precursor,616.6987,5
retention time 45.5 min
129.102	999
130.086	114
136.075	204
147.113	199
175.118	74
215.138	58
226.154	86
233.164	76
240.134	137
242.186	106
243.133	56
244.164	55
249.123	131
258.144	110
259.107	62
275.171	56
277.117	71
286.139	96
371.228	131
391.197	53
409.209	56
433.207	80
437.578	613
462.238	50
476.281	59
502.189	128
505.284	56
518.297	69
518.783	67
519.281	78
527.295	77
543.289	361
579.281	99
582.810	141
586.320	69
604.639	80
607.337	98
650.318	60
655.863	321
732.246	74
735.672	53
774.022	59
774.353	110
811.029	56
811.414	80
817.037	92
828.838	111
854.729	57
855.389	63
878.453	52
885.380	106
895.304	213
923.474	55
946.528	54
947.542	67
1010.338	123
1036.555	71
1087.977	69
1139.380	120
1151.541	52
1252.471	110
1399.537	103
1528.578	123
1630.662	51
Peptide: LKEFLEDYDDDRDDPKYYRGSALQK - very strong
PTMs: none; Error: +0.0 ppm; Matched intensity: 61%; Observed mass: 3078.457 Da; Residues the ladder does not order: L1-K2, Y8-D10, D11-D14, R19-L23
Peaks accounted for:
| m/z | ion |
|---|---|
| 147.113 | y(1) |
| 275.171 | y(2) |
| 543.289 | y(9)(2+) |
| 607.337 | y(10)(2+) |
| 655.863 | y(11)(2+) |
| 437.578 | y(11)(3+) |
| 604.639 | y(15)(3+) |
| 735.672 | y(18)(3+) |
| 774.022 | y(19)(3+) |
| 817.037 | y(20)(3+) |
| 854.729 | y(21)(3+) |
| 242.186 | b(2) |
| 371.228 | b(3) |
| 518.297 | b(4) |
| 885.380 | b(14)(2+) |
| 774.353 | b(18)(3+) |
| 129.102 | y(1)-H2O |
| 130.086 | y(1)-NH3 |
| 258.144 | y(2)-NH3 |
| 586.320 | y(6)-NH3 |
| 215.138 | internal LE-CO |
| 226.154 | internal PK |
| 243.133 | internal LE |
| 249.123 | internal EF-CO |
| 259.107 | internal EF-H2O |
| 277.117 | internal EF |
| 502.189 | internal DDDR |
| 136.075 | Imm-Y |

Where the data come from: This sample is of Homo sapiens origin. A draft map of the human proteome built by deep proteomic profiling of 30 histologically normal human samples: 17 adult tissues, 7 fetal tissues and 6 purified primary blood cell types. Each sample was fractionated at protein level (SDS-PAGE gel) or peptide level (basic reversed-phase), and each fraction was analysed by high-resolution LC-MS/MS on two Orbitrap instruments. Recorded for this sample: clinical group: histologically normal; time: fetal; material: ovary; extract: basic reversed-phase peptide fractionation; method: basic reversed-phase fractionation, LTQ Orbitrap Elite; fraction: 07. Protease for the digest: trypsin. Which fragmentation method? HCD.